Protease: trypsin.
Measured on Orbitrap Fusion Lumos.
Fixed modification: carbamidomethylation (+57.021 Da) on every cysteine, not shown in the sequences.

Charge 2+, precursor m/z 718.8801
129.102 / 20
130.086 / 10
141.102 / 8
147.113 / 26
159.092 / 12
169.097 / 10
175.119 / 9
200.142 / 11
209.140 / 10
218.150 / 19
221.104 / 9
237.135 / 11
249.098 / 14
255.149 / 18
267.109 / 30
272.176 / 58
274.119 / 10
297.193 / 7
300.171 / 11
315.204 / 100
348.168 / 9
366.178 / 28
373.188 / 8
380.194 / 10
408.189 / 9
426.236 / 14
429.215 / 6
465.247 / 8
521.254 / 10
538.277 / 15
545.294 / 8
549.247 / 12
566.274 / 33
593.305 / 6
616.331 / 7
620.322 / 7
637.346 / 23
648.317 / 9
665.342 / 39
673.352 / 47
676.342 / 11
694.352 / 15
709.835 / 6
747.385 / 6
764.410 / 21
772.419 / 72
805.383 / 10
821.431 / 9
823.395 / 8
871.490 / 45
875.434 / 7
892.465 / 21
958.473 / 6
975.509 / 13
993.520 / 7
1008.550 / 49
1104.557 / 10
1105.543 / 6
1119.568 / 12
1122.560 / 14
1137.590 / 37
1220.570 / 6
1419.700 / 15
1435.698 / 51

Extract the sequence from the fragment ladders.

Precursor (2+) at m/z 718.8801: neutral mass 1435.746 Da.

y ladder, read from the C-terminal end, beginning with water plus a proton (19.018):
y1 147.113: +128.095 = K
y2 218.150: +71.037 = A
y3 315.204: +97.054 = P
y5 545.294: +230.090 = a gap that could be E + T, or M + V
y6 616.331: +71.037 = A
y7 673.352: +57.021 = G
y8 772.419: +99.067 = V
y9 871.490: +99.071 = V
y10 1008.550: +137.060 = H
y11 1137.590: +129.040 = E
What is left from the last y ion to MH+: 299.16 = a gap that could be L/I + W

b-ion ladder, read starting at the N-terminus, from a single proton (1.007):
b2 300.171: +299.164 = a gap that could be L/I + W
b3 429.215: +129.044 = E
b4 566.274: +137.059 = H
b5 665.342: +99.068 = V
b6 764.410: +99.068 = V
b7 821.431: +57.021 = G
b8 892.465: +71.034 = A
b9 993.520: +101.055 = T
b10 1122.560: +129.040 = E
Delta (MH+ - H2O - last b): 296.18 = residues left unassigned

These steps get as far as [299.164]EHVVGATEPAK, leaving the gaps open.

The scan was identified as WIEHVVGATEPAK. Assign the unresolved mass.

Gap 299.164 -> WI (299.163)
The whole peptide comes to 1435.746 Da, against 1435.746 measured.

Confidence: 0.99
Identified fragments: 147.113 [y1+], 218.150 [y2+], 315.204 [y3+], 545.294 [y5+], 616.331 [y6+], 673.352 [y7+], 772.419 [y8+], 871.490 [y9+], 1008.550 [y10+], 1137.590 [y11+], 300.171 [b2+], 429.215 [b3+], 566.274 [b4+], 665.342 [b5+], 764.410 [b6+], 821.431 [b7+], 892.465 [b8+], 993.520 [b9+], 1122.560 [b10+], 129.102 [y1-H2O+], 130.086 [y1-NH3+], 297.193 [y3-H2O+], 426.236 [y4-H2O+], 975.509 [b9-H2O+], 1104.557 [b10-H2O+], 272.176 [a2+], 538.277 [a4+], 637.346 [a5+], 141.102 [internal PA-CO], 169.097 [internal PA], 209.140 [internal HV-CO], 237.135 [internal HV], 249.098 [internal EH-H2O], 267.109 [internal EH], 348.168 [internal EHV-H2O], 366.178 [internal EHV], 380.194 [internal IEH], 465.247 [internal EHVV], 159.092 [imm W]